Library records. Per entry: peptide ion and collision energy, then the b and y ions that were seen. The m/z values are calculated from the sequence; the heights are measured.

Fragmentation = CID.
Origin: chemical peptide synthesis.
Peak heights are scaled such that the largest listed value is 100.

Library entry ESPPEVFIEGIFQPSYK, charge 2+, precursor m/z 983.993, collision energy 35
[
[310.176 0.4] (y2)
[397.208 0.8] (y3)
[411.187 0.1] (b4)
[470.250 0.1] (y8²⁺)
[494.261 16.9] (y4)
[540.230 0.3] (b5)
[591.314 0.1] (y10²⁺)
[622.320 4.0] (y5)
[639.298 3.7] (b6)
[769.388 12.2] (y6)
[786.367 2.5] (b7)
[875.956 100.0] (y15²⁺)
[882.472 4.0] (y7)
[899.451 3.7] (b8)
[919.472 0.8] (y16²⁺)
[939.493 11.3] (y8)
[1028.494 4.0] (b9)
[1068.536 12.0] (y9)
[1085.515 1.0] (b10)
[1181.620 9.5] (y10)
[1198.599 4.7] (b11)
[1328.688 13.8] (y11)
[1345.667 2.6] (b12)
[1427.757 2.4] (y12)
[1473.726 7.7] (b13)
[1556.800 0.3] (y13)
[1570.779 0.1] (b14)
[1653.852 1.2] (y14)
[1657.811 0.2] (b15)
[1750.905 0.1] (y15)
[1820.874 0.3] (b16)
]

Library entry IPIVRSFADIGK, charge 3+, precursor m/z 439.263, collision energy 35
[
[147.113 0.4] (y1)
[204.134 0.5] (y2)
[211.144 3.5] (b2)
[252.145 0.1] (y5²⁺)
[290.202 0.2] (b5²⁺)
[317.218 9.1] (y3)
[324.228 0.8] (b3)
[369.195 2.0] (y7²⁺)
[407.253 0.8] (b7²⁺)
[423.297 0.2] (b4)
[432.245 0.2] (y4)
[447.246 1.3] (y8²⁺)
[496.780 6.3] (y9²⁺)
[500.285 8.1] (b9²⁺)
[503.282 0.6] (y5)
[553.322 39.1] (y10²⁺)
[556.827 0.2] (b10²⁺)
[579.398 0.1] (b5)
[585.338 0.3] (b11²⁺)
[601.848 100.0] (y11²⁺)
[650.351 0.1] (y6)
[666.430 0.1] (b6)
[737.383 0.2] (y7)
[813.498 0.1] (b7)
[884.535 0.1] (b8)
[992.552 0.1] (y9)
[999.562 0.2] (b9)
]

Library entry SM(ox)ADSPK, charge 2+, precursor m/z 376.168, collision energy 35
[
[147.113 1.7] (y1)
[235.075 25.8] (b2)
[244.166 3.9] (y2)
[259.134 0.4] (y5²⁺)
[306.112 5.1] (b3)
[331.198 12.0] (y3)
[332.652 10.7] (y6²⁺)
[421.139 7.0] (b4)
[446.225 12.1] (y4)
[508.171 2.9] (b5)
[517.262 100.0] (y5)
[605.224 2.1] (b6)
[664.297 2.0] (y6)
]

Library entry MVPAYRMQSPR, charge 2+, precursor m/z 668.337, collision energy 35
[
[231.116 2.5] (b2)
[272.172 6.3] (y2)
[328.169 1.8] (b3)
[359.204 7.0] (y3)
[387.706 1.6] (y6²⁺)
[399.206 2.1] (b4)
[425.209 1.5] (b7²⁺)
[469.237 5.6] (y7²⁺)
[487.262 4.6] (y4)
[489.238 5.8] (b8²⁺)
[532.754 8.9] (b9²⁺)
[553.282 100.0] (y9²⁺)
[562.269 4.2] (b5)
[581.281 3.5] (b10²⁺)
[618.303 25.0] (y5)
[718.370 6.3] (b6)
[774.404 2.4] (y6)
[849.411 4.0] (b7)
[937.467 2.5] (y7)
[977.470 5.6] (b8)
[1008.504 1.9] (y8)
[1064.502 7.3] (b9)
[1105.557 10.5] (y9)
[1161.554 6.8] (b10)
[1204.625 0.3] (y10)
]

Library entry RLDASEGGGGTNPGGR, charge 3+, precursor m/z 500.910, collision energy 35
[
[145.085 0.1] (y3²⁺)
[175.119 2.8] (y1)
[193.611 10.1] (y4²⁺)
[232.140 4.1] (y2)
[250.632 3.6] (y5²⁺)
[270.192 1.5] (b2)
[272.148 1.7] (b5²⁺)
[289.162 5.4] (y3)
[301.156 5.9] (y6²⁺)
[329.667 12.8] (y7²⁺)
[336.669 5.5] (b6²⁺)
[358.178 13.6] (y8²⁺)
[365.180 19.8] (b7²⁺)
[385.219 8.7] (b3)
[386.215 100.0] (y4)
[393.691 25.9] (b8²⁺)
[415.199 20.2] (y10²⁺)
[422.201 24.7] (b9²⁺)
[450.712 18.7] (b10²⁺)
[456.257 11.2] (b4)
[501.236 0.1] (b11²⁺)
[523.237 2.3] (y12²⁺)
[543.289 13.5] (b5)
[558.257 91.6] (b12²⁺)
[558.755 91.6] (y13²⁺)
[601.305 15.0] (y6)
[606.784 1.3] (b13²⁺)
[616.269 5.3] (y14²⁺)
[635.295 5.7] (b14²⁺)
[658.327 18.9] (y7)
[663.805 2.9] (b15²⁺)
[672.331 42.4] (b6)
[715.348 9.0] (y8)
[729.353 24.0] (b7)
[772.370 2.4] (y9)
[786.374 32.9] (b8)
[829.391 2.0] (y10)
[843.396 15.2] (b9)
[900.417 6.3] (b10)
[1001.465 1.5] (b11)
[1115.508 3.6] (b12)
[1116.503 1.7] (y13)
]

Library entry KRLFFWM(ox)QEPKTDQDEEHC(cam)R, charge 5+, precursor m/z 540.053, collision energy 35
[
[158.074 0.4] (y3³⁺)
[168.078 0.1] (y2²⁺)
[175.119 10.0] (y1)
[182.457 1.0] (b4³⁺)
[201.089 1.6] (y4³⁺)
[231.480 1.5] (b5³⁺)
[236.608 11.0] (y3²⁺)
[244.103 2.7] (y5³⁺)
[273.182 2.1] (b4²⁺)
[282.445 2.6] (y6³⁺)
[285.203 1.9] (b2)
[293.506 2.2] (b6³⁺)
[301.129 11.1] (y4²⁺)
[325.131 9.3] (y7³⁺)
[335.150 22.8] (y2)
[342.518 2.7] (b7³⁺)
[346.716 8.0] (b5²⁺)
[363.474 1.9] (y8³⁺)
[365.650 31.1] (y5²⁺)
[385.204 2.3] (b8³⁺)
[397.156 4.5] (y9³⁺)
[398.287 3.9] (b3)
[423.164 7.3] (y6²⁺)
[428.218 15.2] (b9³⁺)
[439.755 12.0] (b6²⁺)
[439.854 12.0] (y10³⁺)
[460.569 8.5] (b10³⁺)
[487.193 17.8] (y7²⁺)
[503.267 19.0] (b11³⁺)
[513.273 24.7] (b7²⁺)
[515.220 11.1] (y12³⁺)
[544.707 3.7] (y8²⁺)
[545.356 9.4] (b4)
[557.906 27.3] (y13³⁺)
[575.292 21.1] (b13³⁺)
[577.302 14.7] (b8²⁺)
[595.231 27.2] (y9²⁺)
[601.251 45.7] (y4)
[606.918 54.8] (y14³⁺)
[617.979 9.2] (b14³⁺)
[641.824 80.6] (b9²⁺)
[656.321 63.2] (b15³⁺)
[659.278 12.6] (y10²⁺)
[668.944 100.0] (y15³⁺)
[690.350 16.3] (b10²⁺)
[692.424 10.1] (b5)
[699.335 24.6] (b16³⁺)
[707.804 25.4] (y11²⁺)
[717.967 20.9] (y16³⁺)
[730.294 8.8] (y5)
[742.349 4.0] (b17³⁺)
[754.398 8.9] (b11²⁺)
[766.990 4.2] (y17³⁺)
[772.326 7.6] (y12²⁺)
[804.684 3.1] (y18³⁺)
[836.355 7.7] (y13²⁺)
[841.379 1.2] (b19³⁺)
[845.321 6.1] (y6)
[862.435 7.5] (b13²⁺)
[878.504 6.7] (b6)
[909.873 3.6] (y14²⁺)
[926.464 3.3] (b14²⁺)
[973.379 2.3] (y7)
[983.978 1.2] (b15²⁺)
[1025.539 2.0] (b7)
[1048.499 1.1] (b16²⁺)
[1076.447 0.1] (y16²⁺)
[1088.406 1.0] (y8)
[1153.598 0.2] (b8)
[1189.454 0.9] (y9)
[1282.640 0.5] (b9)
[1284.573 0.1] (y19²⁺)
[1317.549 0.2] (y10)
[1414.602 0.2] (y11)
]

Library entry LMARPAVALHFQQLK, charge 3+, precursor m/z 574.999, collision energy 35
[
[236.639 3.5] (b4²⁺)
[245.132 3.9] (b2)
[258.661 3.3] (y4²⁺)
[260.197 14.7] (y2)
[285.165 1.7] (b5²⁺)
[316.169 15.4] (b3)
[320.684 1.5] (b6²⁺)
[332.195 4.9] (y5²⁺)
[370.218 9.7] (b7²⁺)
[388.255 5.2] (y3)
[400.724 74.1] (y6²⁺)
[405.736 7.2] (b8²⁺)
[457.266 14.2] (y7²⁺)
[462.278 15.4] (b9²⁺)
[472.270 40.9] (b4)
[492.785 9.2] (y8²⁺)
[516.314 33.7] (y4)
[530.808 42.9] (b10²⁺)
[542.319 20.9] (y9²⁺)
[569.323 95.0] (b5)
[604.342 13.6] (b11²⁺)
[626.364 10.2] (y11²⁺)
[640.360 5.3] (b6)
[663.382 66.3] (y5)
[668.371 26.2] (b12²⁺)
[704.415 19.1] (y12²⁺)
[732.401 100.0] (b13²⁺)
[739.933 35.2] (y13²⁺)
[788.943 58.5] (b14²⁺)
[800.441 47.2] (y6)
[805.453 21.0] (y14²⁺)
[810.465 40.6] (b8)
[913.525 6.8] (y7)
[923.549 65.4] (b9)
[984.562 5.6] (y8)
[1060.608 1.6] (b10)
[1083.631 0.2] (y9)
[1154.668 0.6] (y10)
[1207.677 0.5] (b11)
[1251.721 0.5] (y11)
]